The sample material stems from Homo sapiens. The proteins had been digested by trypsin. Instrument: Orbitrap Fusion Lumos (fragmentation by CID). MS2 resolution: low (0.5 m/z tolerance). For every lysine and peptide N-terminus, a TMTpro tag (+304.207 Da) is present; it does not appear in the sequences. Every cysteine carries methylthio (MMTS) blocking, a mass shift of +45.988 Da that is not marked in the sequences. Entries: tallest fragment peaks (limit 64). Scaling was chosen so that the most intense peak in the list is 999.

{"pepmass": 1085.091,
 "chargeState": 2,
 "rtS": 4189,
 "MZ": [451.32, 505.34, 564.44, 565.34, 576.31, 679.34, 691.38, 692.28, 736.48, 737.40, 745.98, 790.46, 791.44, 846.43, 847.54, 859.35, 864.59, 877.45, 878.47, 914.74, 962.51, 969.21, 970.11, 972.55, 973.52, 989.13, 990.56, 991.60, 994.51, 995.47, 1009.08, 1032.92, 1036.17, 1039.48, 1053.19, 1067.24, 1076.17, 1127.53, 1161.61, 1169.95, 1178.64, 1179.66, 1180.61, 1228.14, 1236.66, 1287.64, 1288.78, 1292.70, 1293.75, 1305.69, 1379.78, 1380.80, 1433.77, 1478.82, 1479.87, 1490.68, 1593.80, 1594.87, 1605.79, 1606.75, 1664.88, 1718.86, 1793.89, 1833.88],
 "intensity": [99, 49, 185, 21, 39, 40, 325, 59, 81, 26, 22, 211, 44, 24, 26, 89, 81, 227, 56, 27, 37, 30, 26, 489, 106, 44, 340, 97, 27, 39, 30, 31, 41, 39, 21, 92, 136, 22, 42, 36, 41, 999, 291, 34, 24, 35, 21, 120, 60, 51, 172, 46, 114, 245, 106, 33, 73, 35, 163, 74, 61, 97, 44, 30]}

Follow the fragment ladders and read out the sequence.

The neutral mass calculated from the precursor m/z 1085.091 and charge 2+ is 2168.167 Da.

y series, C-terminal residue first, counted from water plus a proton (19.018):
y1 451.32: +432.30 = K(+304.21)
y2 564.44: +113.12 = L/I
y3 679.34: +114.90 = D
y4 736.48: +57.14 = G
y5 864.59: +128.11 = Q
y6 995.47: +130.88 = M
y8 1179.66: +184.19 = a gap, perhaps A + L/I, or P + S
y9 1292.70: +113.04 = L/I
y10 1379.78: +87.08 = S
y11 1478.82: +99.04 = V
y12 1593.80: +114.98 = D
y13 1664.88: +71.08 = A
y14 1793.89: +129.01 = E
From the last y ion up to MH+: 375.28 = A with the terminal +304.21

The b ions, taken from the N-terminus, build up from a proton (1.007):
b2 505.34: +504.33 = a gap, perhaps A + E, or L/I + S, or T + V, after taking off the terminal +304.21
b3 576.31: +70.97 = A
b4 691.38: +115.07 = D
b5 790.46: +99.08 = V
b6 877.45: +86.99 = S
b7 990.56: +113.11 = L/I
b 1305.69: +315.13 = a gap, perhaps E + W
b 1433.77: +128.08 = Q
b 1490.68: +56.91 = G
b 1605.79: +115.11 = D
b 1718.86: +113.07 = L/I
Gap between the last b ion and the whole peptide (MH+, less water): 432.30 = K(+304.21)

That gives AEADVSL<184.19>MQGDLK; these steps do not settle the rest. L is written for L/I.

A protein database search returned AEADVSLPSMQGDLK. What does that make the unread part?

PS weighs 184.085, for the gap of 184.19.
Calculated mass 2168.164 Da; observed 2168.167 Da.

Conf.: 0.99
Annotation: 1179.66 [y8], 972.55 [b7-H2O], 990.56 [b7], 691.38 [b4], 1180.61 [y8 M+1], 1478.82 [y11], 877.45 [b6], 790.46 [b5], 564.44 [y2], 1379.78 [y10], 1605.79 [b13], 1076.17 [parent-H2O²⁺], 1292.70 [y9], 1433.77 [b11], 973.52 [b7-H2O M+1], 1479.87 [y11 M+1], 451.32 [y1], 991.60 [b7 M+1], 1718.86 [b14], 859.35 [b6-H2O], 864.59 [y5], 736.48 [y4], 1606.75 [b13 M+1], 1593.80 [y12], 1664.88 [y13], 1293.75 [y9 M+1], 692.28 [b4 M+1], 878.47 [b6 M+1], 1305.69 [b10], 505.34 [b2], 1380.80 [y10 M+1], 791.44 [b5 M+1], 1793.89 [y14], 1161.61 [y8-H2O], 679.34 [y3], 995.47 [y6], 576.31 [b3], 962.51 [a7], 1594.87 [y12 M+1], 1287.64 [b10-H2O], 1490.68 [b12], 737.40 [y4 M+1], 847.54 [y5-NH3], 846.43 [y5-H2O], 565.34 [y2 M+1], 1288.78 [b10-H2O M+1]